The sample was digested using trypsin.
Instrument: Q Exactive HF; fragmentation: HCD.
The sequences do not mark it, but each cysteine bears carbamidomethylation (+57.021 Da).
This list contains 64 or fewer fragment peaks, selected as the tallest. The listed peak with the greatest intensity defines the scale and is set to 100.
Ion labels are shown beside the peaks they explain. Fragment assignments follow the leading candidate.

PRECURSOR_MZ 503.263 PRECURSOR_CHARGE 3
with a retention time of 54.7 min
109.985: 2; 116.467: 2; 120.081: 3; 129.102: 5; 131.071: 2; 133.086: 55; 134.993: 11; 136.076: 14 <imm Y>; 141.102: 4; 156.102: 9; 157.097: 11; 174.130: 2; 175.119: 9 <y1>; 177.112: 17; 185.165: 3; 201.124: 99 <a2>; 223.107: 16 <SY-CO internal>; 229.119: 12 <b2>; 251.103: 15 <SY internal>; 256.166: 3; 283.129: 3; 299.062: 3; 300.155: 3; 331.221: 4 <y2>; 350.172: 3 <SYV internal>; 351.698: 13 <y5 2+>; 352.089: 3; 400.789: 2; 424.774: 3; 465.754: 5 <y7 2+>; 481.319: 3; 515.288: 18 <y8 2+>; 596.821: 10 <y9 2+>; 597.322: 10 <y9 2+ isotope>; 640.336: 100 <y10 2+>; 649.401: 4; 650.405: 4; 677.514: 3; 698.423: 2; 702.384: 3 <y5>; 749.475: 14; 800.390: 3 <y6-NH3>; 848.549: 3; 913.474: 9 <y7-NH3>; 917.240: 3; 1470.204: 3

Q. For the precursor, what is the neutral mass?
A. Evaluating 3 × (m/z − 1.00728) gives 1506.767 Da.

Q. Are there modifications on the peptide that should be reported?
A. No, there is none to report.

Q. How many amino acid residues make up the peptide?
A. A total of 12 residues.

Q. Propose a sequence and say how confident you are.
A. DISYVIDELERR
Est. probability: 99%

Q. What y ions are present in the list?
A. y1, y2, y5, y7, y8, y9 and y10.

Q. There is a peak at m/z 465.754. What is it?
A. What appears at m/z 465.754 is y7 2+, namely the last 7 residues (IDELERR), charge 2+.

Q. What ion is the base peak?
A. The peak at m/z 640.336 belongs to y10 2+, i.e. the last 10 residues (SYVIDELERR), charge 2+.